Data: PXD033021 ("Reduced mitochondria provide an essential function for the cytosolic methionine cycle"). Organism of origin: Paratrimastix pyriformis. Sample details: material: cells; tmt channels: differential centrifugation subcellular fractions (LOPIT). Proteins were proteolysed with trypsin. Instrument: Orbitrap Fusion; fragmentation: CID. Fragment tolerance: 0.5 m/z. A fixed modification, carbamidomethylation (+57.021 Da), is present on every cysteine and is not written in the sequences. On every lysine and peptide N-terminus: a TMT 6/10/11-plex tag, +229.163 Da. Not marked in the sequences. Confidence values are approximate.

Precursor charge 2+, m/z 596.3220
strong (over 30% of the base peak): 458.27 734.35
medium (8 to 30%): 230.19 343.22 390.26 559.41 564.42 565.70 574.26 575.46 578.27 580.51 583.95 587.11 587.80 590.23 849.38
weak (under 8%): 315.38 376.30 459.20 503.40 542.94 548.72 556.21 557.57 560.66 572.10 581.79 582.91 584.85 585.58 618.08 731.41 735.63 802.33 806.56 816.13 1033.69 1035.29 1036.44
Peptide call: IN[Deamidated]CIAGSAR
Estimated probability: 0.99
Modified residues: deamidation on N2
Chemical formula: C46[13C]4H87N14[15N]O16S
Theoretical neutral mass: 1190.6280 Da
Intensity explained: 53%
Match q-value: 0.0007
From protein: AP-2 complex subunit mu (PAPYR_3855, A0ABQ8ULR8)
Protein positions: 329-337
Taxon: Paratrimastix pyriformis
Assigned peaks: 734.35 y7, 458.27 b2, 587.11 precursor-H2O++, 849.38 y8, 343.22 b1, 574.26 y6, 390.26 y4, 590.23 a3, 459.20 b2 isotope, 802.33 b5, 556.21 y6-H2O, 731.41 b4, 315.38 a1